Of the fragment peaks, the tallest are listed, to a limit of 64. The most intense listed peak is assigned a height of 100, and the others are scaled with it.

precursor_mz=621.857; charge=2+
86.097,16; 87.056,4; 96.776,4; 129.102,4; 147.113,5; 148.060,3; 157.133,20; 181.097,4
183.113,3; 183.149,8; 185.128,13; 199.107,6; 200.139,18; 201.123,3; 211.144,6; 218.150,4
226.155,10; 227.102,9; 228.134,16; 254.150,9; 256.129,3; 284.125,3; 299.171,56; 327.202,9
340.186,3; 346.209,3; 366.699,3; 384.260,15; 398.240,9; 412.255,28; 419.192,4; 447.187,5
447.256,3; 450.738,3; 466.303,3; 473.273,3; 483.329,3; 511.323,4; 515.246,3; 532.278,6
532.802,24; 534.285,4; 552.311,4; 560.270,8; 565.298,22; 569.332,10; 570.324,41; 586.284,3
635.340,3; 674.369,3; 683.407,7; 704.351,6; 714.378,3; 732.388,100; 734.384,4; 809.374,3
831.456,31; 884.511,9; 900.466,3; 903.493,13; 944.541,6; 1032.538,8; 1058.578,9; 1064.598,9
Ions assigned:
y(1) +K 147.113
y(2) +A 218.150
y(4) +GA 346.209
y(5) +T 447.256
y(6) +S 534.285
y(7) +T 635.340
y(8) +P 732.388
y(8)^2 366.699
y(9) +V 831.456
y(10) +I 944.541
y(11) +N 1058.578
b(2) +AI 185.128
b(3) +N 299.171
b(4) +I 412.255
b(5) +V 511.323
y(1)-H2O 129.102
y(2)-H2O 200.139
y(2)-NH3 201.123
y(8)-H2O 714.378
a(2) 157.133
a(4) 384.260
a(5) 483.329
PT-H2O internal 181.097
PT internal 199.107
IN internal 228.134
NIV internal 327.202
PTSTGA internal 515.246
imm L/I 86.097
imm N 87.056
Top hit: AINIVPTSTGAAK
Match confidence: 99%
Other candidates: none close
Modifications: none
Elemental formula: C54H95N15O18
Theoretical neutral mass: 1241.6980 Da
Intensity explained: 59%
Cleavages seen: 10 of 12
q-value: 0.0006
Neutral mass: 1241.699 Da
Stretches of unproven order: A1-I2, G10-A11

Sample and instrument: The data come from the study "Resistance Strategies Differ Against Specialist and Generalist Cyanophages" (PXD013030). The sample: organism: Synechococcus; treatment: cyanophage infection. The digest was prepared with trypsin. The fragmentation method was HCD, and the measurements were made on Q Exactive.